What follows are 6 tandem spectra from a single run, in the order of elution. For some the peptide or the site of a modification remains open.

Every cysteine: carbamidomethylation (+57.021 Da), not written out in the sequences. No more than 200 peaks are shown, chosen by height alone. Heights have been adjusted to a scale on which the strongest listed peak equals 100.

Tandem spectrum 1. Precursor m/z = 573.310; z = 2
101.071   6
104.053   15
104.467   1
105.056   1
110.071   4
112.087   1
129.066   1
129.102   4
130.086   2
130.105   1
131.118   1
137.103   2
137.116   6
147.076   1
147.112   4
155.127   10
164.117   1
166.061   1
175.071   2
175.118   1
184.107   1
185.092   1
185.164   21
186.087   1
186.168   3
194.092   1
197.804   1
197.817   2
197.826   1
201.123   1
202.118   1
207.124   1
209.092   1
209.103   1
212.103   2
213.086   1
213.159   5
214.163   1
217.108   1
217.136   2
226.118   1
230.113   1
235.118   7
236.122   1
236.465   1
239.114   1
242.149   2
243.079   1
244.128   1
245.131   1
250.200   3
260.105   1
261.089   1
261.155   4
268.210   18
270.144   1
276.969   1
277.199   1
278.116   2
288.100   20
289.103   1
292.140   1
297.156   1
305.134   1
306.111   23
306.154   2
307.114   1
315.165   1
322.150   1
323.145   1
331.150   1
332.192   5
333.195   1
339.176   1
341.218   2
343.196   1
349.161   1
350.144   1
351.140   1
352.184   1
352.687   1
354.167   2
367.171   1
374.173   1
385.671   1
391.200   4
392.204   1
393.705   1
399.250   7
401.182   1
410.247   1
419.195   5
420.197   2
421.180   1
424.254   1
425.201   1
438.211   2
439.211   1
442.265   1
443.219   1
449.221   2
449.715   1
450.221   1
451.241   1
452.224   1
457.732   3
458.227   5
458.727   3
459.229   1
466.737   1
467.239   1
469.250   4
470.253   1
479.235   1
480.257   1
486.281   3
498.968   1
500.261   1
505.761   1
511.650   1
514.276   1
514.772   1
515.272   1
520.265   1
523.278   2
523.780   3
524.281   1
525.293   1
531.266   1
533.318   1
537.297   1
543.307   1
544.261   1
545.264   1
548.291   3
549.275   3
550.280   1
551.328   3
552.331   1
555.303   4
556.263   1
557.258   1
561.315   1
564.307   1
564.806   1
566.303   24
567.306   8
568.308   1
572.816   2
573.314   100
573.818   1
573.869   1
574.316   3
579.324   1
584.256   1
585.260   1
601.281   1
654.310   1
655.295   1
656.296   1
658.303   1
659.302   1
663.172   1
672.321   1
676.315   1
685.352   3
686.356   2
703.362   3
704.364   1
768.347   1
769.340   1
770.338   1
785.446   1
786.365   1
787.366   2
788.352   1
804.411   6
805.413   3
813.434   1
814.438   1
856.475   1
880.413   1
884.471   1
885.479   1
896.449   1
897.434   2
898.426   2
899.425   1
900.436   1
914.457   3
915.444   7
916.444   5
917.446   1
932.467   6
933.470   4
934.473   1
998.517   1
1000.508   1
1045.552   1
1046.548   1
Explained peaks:
ion	m/z
y1 +K	147.112
y2 +N	261.155
y3 +A	332.192
y4 +H	469.250
y5 +P	566.303
y6 +H	703.362
y6²⁺	352.184
y7 +T	804.411
y8 +Q	932.467
y8²⁺	466.737
y9 +I	1045.552
y9²⁺	523.278
b2 +VI	213.159
b3 +Q	341.218
b4 +T	442.265
b5 +H	579.324
b7 +PH	813.434
b8 +A	884.471
b9 +N	998.517
y1-H2O	129.102
y1-NH3	130.086
y2-NH3	244.128
y3-NH3	315.165
y4-H2O	451.241
y4-NH3	452.224
y5-NH3	549.275
y7-H2O²⁺	393.705
y8-H2O	914.457
y8-NH3	915.444
y8-H2O²⁺	457.732
y8-NH3²⁺	458.227
y9-H2O²⁺	514.276
b4-H2O	424.254
b5-H2O	561.315
a2	185.164
a5	551.328
a8	856.475
precursor²⁺	572.816
internal-PHA	306.154
internal-HAN	323.145
internal-IQT	343.196
internal-QTH-H2O	349.161
internal-QTH	367.171
internal-PHAN	420.197
internal-IQTH	480.257
Imm-Q	101.071
Imm-H	110.071
y1-H2O+i	130.105
a2+i	186.168
b2+i	214.163
y3+i	333.195
y6²⁺+i	352.687
y8-NH3²⁺+i	458.727
y8-NH3²⁺+2i	459.229
y8²⁺+i	467.239
y4+i	470.253
y9-H2O²⁺+i	514.772
y9-H2O²⁺+2i	515.272
y9²⁺+i	523.780
y9²⁺+2i	524.281
y5-NH3+i	550.280
a5+i	552.331
y5+i	567.306
y5+2i	568.308
precursor²⁺+i	573.314
precursor²⁺+2i	573.818
y6+i	704.364
y7+i	805.413
b7+i	814.438
b8+i	885.479
y8-NH3+i	916.444
y8-NH3+2i	917.446
y8+i	933.470
y8+2i	934.473
y9+i	1046.548
Proposed peptide: VIQTHPHANK via the M+1 peak
Estimated confidence: 0.90
Elemental formula: C50H81N17O14; Calculated monoisotopic mass: 1143.6149 Da; Share of listed intensity explained: 58%; Backbone bonds with an ion: 9 of 9; Residues the ladder does not order: none

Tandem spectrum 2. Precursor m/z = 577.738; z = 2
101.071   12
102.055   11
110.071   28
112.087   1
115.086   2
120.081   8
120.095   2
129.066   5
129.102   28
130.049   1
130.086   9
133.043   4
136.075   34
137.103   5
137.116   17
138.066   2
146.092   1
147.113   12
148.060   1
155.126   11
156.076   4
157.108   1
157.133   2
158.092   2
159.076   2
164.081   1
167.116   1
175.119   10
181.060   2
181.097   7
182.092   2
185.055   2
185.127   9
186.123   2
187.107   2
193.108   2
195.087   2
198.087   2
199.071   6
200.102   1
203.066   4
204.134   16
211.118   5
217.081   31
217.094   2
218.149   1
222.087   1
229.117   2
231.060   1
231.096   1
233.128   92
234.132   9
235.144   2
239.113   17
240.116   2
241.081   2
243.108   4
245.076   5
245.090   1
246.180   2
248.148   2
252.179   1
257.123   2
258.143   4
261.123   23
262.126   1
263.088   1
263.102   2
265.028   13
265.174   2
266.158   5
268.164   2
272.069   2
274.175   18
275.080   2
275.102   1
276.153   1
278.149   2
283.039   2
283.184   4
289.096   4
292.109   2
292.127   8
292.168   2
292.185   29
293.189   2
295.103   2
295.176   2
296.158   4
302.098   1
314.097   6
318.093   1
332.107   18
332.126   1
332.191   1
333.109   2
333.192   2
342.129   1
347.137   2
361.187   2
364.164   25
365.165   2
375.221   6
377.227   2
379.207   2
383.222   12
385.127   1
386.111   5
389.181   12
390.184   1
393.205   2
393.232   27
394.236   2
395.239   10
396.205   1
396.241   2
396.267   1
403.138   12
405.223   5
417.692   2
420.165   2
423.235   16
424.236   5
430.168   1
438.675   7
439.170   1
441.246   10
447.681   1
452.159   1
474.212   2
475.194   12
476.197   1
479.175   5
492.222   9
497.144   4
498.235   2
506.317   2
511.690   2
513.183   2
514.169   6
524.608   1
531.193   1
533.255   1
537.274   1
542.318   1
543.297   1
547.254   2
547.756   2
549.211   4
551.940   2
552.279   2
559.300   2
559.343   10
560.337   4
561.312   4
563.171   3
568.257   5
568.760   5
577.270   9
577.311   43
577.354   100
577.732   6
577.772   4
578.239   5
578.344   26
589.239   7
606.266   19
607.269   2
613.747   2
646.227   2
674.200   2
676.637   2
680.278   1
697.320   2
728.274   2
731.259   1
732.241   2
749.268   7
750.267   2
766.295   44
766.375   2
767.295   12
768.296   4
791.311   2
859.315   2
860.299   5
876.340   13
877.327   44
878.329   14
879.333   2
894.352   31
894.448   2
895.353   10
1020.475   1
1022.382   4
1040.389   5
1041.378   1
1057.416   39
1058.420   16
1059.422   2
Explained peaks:
ion	m/z
y1 +K	147.113
y2 +G	204.134
y3 +C	364.164
y4 +Q	492.222
y5 +N	606.266
y6 +C	766.295
y7 +Q	894.352
y7²⁺	447.681
y8 +Y	1057.416
b2 +PY	261.123
b3 +Q	389.181
b4 +C	549.211
b6 +NQ	791.311
y1-H2O	129.102
y1-NH3	130.086
y2-H2O	186.123
y2-NH3	187.107
y3-NH3	347.137
y4-H2O	474.212
y4-NH3	475.194
y5-NH3	589.239
y6-NH3	749.268
y7-NH3	877.327
y7-NH3²⁺	439.170
y8-NH3	1040.389
b5-NH3	646.227
a2	233.128
a3	361.187
internal-NQ	243.108
internal-CN	275.080
internal-QC	289.096
internal-YQ	292.127
internal-QCN	403.138
internal-YQC	452.159
internal-QCNQ	531.193
internal-CNQC	563.171
Imm-Q	101.071
Imm-C(cam)	133.043
Imm-Y	136.075
a2+i	234.132
b2+i	262.126
y3+i	365.165
b3+i	390.184
y4-NH3+i	476.197
y5+i	607.269
y6-NH3+i	750.267
y6+i	767.295
y6+2i	768.296
y7-NH3+i	878.329
y7-NH3+2i	879.333
y7+i	895.353
y8+i	1058.420
y8+2i	1059.422
Proposed peptide: PYQCNQCGK
Estimated confidence: 0.99
Elemental formula: C46H71N15O16S2; Calculated monoisotopic mass: 1153.4645 Da; Share of listed intensity explained: 44%; Backbone bonds with an ion: 8 of 8; Residues the ladder does not order: none

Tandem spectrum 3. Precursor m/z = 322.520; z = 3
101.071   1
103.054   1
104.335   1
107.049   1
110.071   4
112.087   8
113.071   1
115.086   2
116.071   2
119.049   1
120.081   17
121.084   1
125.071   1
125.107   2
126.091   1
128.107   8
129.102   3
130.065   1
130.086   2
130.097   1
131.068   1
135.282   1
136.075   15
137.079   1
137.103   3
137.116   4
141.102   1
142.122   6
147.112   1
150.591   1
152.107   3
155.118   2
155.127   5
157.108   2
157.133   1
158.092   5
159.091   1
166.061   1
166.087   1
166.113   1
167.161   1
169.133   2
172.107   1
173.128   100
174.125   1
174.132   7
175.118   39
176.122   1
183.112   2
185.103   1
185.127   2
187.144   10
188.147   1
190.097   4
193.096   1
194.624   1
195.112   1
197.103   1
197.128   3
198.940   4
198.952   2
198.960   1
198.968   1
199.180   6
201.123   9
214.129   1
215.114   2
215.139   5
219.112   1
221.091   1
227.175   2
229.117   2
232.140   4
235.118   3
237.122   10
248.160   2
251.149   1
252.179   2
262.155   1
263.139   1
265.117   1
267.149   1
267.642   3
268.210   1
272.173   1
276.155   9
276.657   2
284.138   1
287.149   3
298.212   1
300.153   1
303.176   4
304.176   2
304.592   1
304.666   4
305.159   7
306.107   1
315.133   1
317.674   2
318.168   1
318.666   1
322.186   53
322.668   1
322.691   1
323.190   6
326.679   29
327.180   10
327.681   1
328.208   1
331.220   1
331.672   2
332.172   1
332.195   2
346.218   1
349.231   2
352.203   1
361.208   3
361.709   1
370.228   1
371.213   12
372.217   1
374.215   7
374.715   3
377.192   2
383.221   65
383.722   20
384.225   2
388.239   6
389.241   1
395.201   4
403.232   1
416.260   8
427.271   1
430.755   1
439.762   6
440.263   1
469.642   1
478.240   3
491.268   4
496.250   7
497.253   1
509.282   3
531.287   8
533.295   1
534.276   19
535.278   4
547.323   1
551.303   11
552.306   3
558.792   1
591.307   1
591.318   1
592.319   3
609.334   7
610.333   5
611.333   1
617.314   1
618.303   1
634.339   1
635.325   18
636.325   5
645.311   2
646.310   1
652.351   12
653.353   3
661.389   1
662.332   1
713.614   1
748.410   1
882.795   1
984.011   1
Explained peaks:
ion	m/z
y1 +R	175.118
y2 +R	331.220
y2²⁺	166.113
y3 +G	388.239
y3²⁺	194.624
y4 +Y	551.303
y4²⁺	276.155
y5 +T	652.351
y5²⁺	326.679
y6²⁺ +L	383.221
y7²⁺ +L	439.762
b2 +SL	201.123
y1-H2O	157.108
y1-NH3	158.092
y3-H2O	370.228
y3-NH3	371.213
y4-H2O	533.295
y4-NH3	534.276
y4-NH3²⁺	267.642
y5-H2O	634.339
y5-NH3	635.325
y5-H2O²⁺	317.674
y5-NH3²⁺	318.168
y6-NH3	748.410
y6-H2O²⁺	374.215
y7-H2O²⁺	430.755
b2-H2O	183.112
a2	173.128
internal-LT-CO	187.144
internal-YG-CO	193.096
internal-LT-H2O	197.128
internal-LL-CO	199.180
internal-GR	214.129
internal-LT	215.139
internal-YG	221.091
internal-LL	227.175
internal-TY-CO	237.122
internal-TY	265.117
internal-YGR	377.192
internal-TYGR	478.240
Imm-R-NH3	112.087
Imm-Y	136.075
Imm-Y+i	137.079
a2+i	174.132
y1+i	176.122
internal-LT-CO+i	188.147
y4²⁺+i	276.657
y5²⁺+i	327.180
y5²⁺+2i	327.681
y3-NH3+i	372.217
y6-H2O²⁺+i	374.715
y6²⁺+i	383.722
y6²⁺+2i	384.225
y3+i	389.241
y7²⁺+i	440.263
y4-NH3+i	535.278
y4+i	552.306
y5-NH3+i	636.325
y5+i	653.353
Proposed peptide: SLLTYGRR
Estimated confidence: 0.90
Elemental formula: C42H72N14O12; Calculated monoisotopic mass: 964.5454 Da; Share of listed intensity explained: 64%; Backbone bonds with an ion: 7 of 7; Residues the ladder does not order: none

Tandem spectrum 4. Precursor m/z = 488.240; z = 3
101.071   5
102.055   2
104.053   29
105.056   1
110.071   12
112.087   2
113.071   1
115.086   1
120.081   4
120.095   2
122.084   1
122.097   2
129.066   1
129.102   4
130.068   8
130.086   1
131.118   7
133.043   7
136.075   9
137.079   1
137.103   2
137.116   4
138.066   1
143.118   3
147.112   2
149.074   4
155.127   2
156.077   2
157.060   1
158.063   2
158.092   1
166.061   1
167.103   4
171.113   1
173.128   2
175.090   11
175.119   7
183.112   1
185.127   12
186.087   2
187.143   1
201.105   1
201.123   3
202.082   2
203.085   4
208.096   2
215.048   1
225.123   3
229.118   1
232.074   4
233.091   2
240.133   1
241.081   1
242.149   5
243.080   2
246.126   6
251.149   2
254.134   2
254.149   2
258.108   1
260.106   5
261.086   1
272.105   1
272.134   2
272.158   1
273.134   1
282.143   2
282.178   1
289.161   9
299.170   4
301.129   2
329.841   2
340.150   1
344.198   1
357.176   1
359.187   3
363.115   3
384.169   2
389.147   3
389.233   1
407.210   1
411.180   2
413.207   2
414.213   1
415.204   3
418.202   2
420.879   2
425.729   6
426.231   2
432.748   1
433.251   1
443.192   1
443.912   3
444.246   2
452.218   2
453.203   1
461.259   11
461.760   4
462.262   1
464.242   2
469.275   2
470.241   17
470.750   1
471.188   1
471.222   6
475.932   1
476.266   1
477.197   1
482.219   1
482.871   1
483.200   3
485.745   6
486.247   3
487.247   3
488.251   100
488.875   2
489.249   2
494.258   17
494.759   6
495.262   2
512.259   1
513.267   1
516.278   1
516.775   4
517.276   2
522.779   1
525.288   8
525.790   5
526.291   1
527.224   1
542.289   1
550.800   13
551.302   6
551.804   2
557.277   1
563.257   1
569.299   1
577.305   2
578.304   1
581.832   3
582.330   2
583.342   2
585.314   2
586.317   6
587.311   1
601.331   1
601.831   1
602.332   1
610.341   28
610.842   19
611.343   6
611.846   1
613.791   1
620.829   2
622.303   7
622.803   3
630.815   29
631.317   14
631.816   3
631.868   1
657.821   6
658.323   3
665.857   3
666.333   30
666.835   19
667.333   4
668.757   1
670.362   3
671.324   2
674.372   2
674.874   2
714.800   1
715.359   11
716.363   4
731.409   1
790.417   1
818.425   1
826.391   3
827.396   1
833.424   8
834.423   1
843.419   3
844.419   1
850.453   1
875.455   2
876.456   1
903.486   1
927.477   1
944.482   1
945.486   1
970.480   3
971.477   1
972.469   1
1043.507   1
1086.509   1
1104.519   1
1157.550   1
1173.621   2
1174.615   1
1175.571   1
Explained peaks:
ion	m/z
y1 +R	175.119
y2 +N	289.161
y3 +E	418.202
y5²⁺ +LR	344.198
y6 +Y	850.453
y6²⁺	425.729
y7²⁺ +H	494.258
y8²⁺ +I	550.800
y9²⁺ +C	630.815
y9³⁺	420.879
y10²⁺ +A	666.333
b2 +MA	203.085
b3 +C	363.115
y1-NH3	158.092
y2-NH3	272.134
y4-NH3	557.277
y5-NH3	670.362
y6-NH3	833.424
y7-NH3	970.480
y7-NH3²⁺	485.745
y8-NH3²⁺	542.289
y9-NH3²⁺	622.303
y10-NH3²⁺	657.821
a2	175.090
internal-AC	232.074
internal-IH	251.149
internal-HY-CO	273.134
internal-HY	301.129
internal-CIH	411.180
internal-IHY	414.213
internal-YLR	433.251
internal-ACIH	482.219
Imm-E	102.055
Imm-M	104.053
Imm-H	110.071
Imm-R-NH3	112.087
Imm-C(cam)	133.043
Imm-Y	136.075
Imm-M+i	105.056
Imm-Y+i	137.079
y6²⁺+i	426.231
y7-NH3²⁺+i	486.247
y7²⁺+i	494.759
y7²⁺+2i	495.262
y8²⁺+i	551.302
y8²⁺+2i	551.804
y9-NH3²⁺+i	622.803
y9²⁺+i	631.317
y9²⁺+2i	631.816
y10-NH3²⁺+i	658.323
y10²⁺+i	666.835
y10²⁺+2i	667.333
y6-NH3+i	834.423
y7-NH3+i	971.477
Proposed peptide: MACIHYLRENR
Estimated confidence: 0.99
Elemental formula: C61H99N21O17S2; Calculated monoisotopic mass: 1461.6969 Da; Share of listed intensity explained: 40%; Backbone bonds with an ion: 9 of 10; Residues the ladder does not order: L7-R8

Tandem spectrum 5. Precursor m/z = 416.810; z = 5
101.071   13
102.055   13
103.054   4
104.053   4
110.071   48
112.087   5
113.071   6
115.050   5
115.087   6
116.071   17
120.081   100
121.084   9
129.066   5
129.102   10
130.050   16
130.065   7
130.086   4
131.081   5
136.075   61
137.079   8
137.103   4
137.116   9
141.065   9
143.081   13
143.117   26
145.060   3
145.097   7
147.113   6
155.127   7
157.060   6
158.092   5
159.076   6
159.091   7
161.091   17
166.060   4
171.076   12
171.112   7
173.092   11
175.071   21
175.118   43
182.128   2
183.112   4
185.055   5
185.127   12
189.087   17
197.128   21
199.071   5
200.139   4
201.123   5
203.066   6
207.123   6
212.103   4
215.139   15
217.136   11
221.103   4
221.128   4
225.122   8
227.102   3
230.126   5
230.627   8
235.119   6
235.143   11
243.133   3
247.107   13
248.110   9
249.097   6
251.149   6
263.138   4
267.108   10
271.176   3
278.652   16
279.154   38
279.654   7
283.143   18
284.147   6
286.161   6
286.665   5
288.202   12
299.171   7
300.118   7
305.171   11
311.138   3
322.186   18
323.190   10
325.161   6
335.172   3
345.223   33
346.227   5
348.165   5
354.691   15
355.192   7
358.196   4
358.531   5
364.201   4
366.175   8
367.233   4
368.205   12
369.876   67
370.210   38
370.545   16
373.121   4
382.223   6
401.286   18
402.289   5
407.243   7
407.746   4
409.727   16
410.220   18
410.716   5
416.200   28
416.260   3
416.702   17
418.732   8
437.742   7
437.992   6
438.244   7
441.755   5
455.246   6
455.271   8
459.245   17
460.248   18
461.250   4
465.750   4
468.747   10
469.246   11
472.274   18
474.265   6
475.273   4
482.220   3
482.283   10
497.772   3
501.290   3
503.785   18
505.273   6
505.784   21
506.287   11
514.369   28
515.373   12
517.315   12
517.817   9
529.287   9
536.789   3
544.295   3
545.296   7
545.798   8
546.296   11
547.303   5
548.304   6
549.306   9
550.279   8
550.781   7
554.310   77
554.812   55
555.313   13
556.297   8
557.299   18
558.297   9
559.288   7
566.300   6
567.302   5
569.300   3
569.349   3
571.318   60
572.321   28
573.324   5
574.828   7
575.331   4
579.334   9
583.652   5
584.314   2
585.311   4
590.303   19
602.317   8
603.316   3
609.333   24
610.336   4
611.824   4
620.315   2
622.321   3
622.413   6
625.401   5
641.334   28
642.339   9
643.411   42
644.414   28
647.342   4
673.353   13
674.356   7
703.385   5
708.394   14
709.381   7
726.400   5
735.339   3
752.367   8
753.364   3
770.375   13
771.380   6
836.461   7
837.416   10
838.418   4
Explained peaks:
ion	m/z
y1 +R	175.118
y2 +I	288.202
y3 +G	345.223
y4 +H	482.283
y5 +P	579.334
y6 +F	726.400
y7²⁺ +R	441.755
y8²⁺ +Q	505.784
y9²⁺ +P	554.310
y9³⁺	369.876
y10²⁺ +D	611.824
y11²⁺ +A	647.342
y15³⁺	583.652
b2 +DS	203.066
y1-NH3	158.092
y2-NH3	271.176
y6-NH3	709.381
y9-NH3²⁺	545.798
b2-H2O	185.055
a2	175.071
internal-PQRF	529.287
Imm-Q	101.071
Imm-E	102.055
Imm-H	110.071
Imm-R-NH3	112.087
Imm-F	120.081
Imm-F+i	121.084
y3+i	346.227
y9³⁺+i	370.210
y9³⁺+2i	370.545
y8²⁺+i	506.287
y9-NH3²⁺+i	546.296
y9²⁺+i	554.812
y9²⁺+2i	555.313
Proposed peptide: DSEGRLQ[Deamidated]ADPQRFPHGIR
Estimated confidence: 0.80
Runners-up: DSEGRLQADPQRFPHGIR via the M+1 peak (0.05)
A deamidated peptide is hard to tell from a heavier isotope of the unmodified one.

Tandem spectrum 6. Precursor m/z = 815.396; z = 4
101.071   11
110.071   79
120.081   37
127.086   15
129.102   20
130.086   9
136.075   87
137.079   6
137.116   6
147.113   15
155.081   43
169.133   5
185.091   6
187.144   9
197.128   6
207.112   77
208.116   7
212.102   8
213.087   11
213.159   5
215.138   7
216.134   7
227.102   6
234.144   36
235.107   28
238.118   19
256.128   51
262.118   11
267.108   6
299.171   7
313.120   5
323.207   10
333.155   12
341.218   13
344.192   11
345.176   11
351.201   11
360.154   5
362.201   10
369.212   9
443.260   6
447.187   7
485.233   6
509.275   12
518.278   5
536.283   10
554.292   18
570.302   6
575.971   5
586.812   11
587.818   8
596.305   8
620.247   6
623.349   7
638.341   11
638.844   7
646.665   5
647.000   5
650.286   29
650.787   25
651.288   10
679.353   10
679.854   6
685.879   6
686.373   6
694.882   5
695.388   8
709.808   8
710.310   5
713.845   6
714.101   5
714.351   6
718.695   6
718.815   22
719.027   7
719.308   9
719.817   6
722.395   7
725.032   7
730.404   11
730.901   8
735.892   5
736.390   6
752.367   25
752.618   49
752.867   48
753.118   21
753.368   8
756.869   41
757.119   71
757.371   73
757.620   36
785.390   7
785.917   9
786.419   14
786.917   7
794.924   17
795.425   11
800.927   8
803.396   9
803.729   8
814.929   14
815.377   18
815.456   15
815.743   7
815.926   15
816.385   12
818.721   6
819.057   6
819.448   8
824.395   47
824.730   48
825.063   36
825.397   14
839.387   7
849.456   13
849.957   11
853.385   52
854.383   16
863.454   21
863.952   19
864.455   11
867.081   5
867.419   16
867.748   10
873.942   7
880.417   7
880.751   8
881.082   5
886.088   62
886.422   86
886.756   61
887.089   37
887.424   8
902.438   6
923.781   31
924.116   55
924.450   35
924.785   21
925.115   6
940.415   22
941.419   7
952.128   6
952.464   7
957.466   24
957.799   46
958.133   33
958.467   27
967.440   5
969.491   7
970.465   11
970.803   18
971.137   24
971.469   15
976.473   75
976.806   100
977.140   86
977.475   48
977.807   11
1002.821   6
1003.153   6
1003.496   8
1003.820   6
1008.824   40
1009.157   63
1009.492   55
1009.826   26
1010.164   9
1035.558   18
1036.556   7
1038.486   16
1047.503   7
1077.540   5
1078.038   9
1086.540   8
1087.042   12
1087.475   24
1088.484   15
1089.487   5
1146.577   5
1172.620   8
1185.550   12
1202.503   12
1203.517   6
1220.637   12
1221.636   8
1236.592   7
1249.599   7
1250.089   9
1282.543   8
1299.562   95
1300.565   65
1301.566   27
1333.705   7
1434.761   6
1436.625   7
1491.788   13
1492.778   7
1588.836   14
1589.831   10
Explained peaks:
ion	m/z
y1 +K	147.113
y2 +S	234.144
y3 +Q	362.201
y4 +F	509.275
y5 +S	596.305
y7 +PC	853.385
y8 +S	940.415
y9 +F	1087.475
y10 +D	1202.503
y11 +P	1299.562
y11²⁺	650.286
y12 +H	1436.625
y12²⁺	718.815
y22³⁺	824.395
y23³⁺ +Q	867.081
y24³⁺ +G	886.088
y25³⁺ +L	923.781
y26³⁺ +T	957.466
y27³⁺ +G	976.473
y28³⁺ +P	1008.824
y28⁴⁺	756.869
b2 +YA	235.107
b21²⁺	1086.540
y1-H2O	129.102
y1-NH3	130.086
y2-H2O	216.134
y3-H2O	344.192
y3-NH3	345.176
y11-NH3	1282.543
y12-H2O²⁺	709.808
b21-H2O²⁺	1077.540
b21-NH3²⁺	1078.038
a2	207.112
internal-PG-CO	127.086
internal-PG	155.081
internal-SP	185.091
internal-TL-CO	187.144
internal-TL-H2O	197.128
internal-PD	213.087
internal-TL	215.138
internal-PGT-H2O	238.118
internal-PGT	256.128
internal-EH	267.108
internal-LGQ	299.171
internal-PDF	360.154
internal-PGTL	369.212
internal-PDFS	447.187
internal-PGTLGQ	554.292
internal-PCSFQ	620.247
Imm-Q	101.071
Imm-H	110.071
Imm-F	120.081
Imm-Y	136.075
Imm-Y+i	137.079
a2+i	208.116
y11²⁺+i	650.787
y11²⁺+2i	651.288
y12-H2O²⁺+i	710.310
y28⁴⁺+i	757.119
y28⁴⁺+2i	757.371
y28⁴⁺+3i	757.620
y22³⁺+i	824.730
y22³⁺+2i	825.063
y22³⁺+3i	825.397
y7+i	854.383
y23³⁺+i	867.419
y23³⁺+2i	867.748
y24³⁺+i	886.422
y24³⁺+2i	886.756
y24³⁺+3i	887.089
y25³⁺+i	924.116
y25³⁺+2i	924.450
y25³⁺+3i	924.785
y8+i	941.419
y26³⁺+i	957.799
y26³⁺+2i	958.133
y26³⁺+3i	958.467
y27³⁺+i	976.806
y27³⁺+2i	977.140
y27³⁺+3i	977.475
y28³⁺+i	1009.157
y28³⁺+2i	1009.492
y28³⁺+3i	1009.826
b21²⁺+i	1087.042
y9+i	1088.484
y9+2i	1089.487
y10+i	1203.517
y11+i	1300.565
y11+2i	1301.566
Proposed peptide: YAPGTLGQPPRQAATLAEHPDFSPCSFQSK
Estimated confidence: 0.99
Elemental formula: C144H216N40O45S; Calculated monoisotopic mass: 3257.5564 Da; Share of listed intensity explained: 70%; Backbone bonds with an ion: 18 of 29; Residues the ladder does not order: Y1-A2, P9-E18, P24-C25

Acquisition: Origin (species): Homo sapiens. Experimental condition: strain: HEK293; material: cells; extract: total proteome; method: SILAC labelling; fraction: 03. Peptides were generated by digestion with trypsin. Fragmentation method: HCD.